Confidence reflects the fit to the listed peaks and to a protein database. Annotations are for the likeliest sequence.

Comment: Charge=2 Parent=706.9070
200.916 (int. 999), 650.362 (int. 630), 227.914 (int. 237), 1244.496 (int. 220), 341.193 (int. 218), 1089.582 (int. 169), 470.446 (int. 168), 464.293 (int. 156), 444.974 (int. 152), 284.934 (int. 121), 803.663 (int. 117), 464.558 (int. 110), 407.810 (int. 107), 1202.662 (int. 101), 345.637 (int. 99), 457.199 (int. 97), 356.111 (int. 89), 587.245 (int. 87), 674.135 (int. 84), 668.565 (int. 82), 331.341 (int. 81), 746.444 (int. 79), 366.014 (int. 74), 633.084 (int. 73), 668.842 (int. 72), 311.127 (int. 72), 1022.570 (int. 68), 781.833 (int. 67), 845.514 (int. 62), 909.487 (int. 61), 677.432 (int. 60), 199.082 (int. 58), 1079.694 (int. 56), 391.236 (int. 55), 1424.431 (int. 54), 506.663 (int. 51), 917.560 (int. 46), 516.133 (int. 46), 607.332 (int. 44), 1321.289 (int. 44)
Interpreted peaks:
y3: 391.236
y11^2: 650.362
y6: 746.444
y7: 845.514
b8: 909.487
b9: 1022.570
y9: 1089.582
y10: 1202.662
What it could be:
* IPLDEVELLIMK	99%
Formula: C65H113N13O19S | Backbone bonds with an ion: 7 of 11 | Precursor neutral mass: 1411.799 Da | Residues whose order the peaks leave open: D4-E5, E7-L8, I10-K12

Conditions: Sample: Bombyx mori. Digestion was done with trypsin. Spectra from LTQ Orbitrap.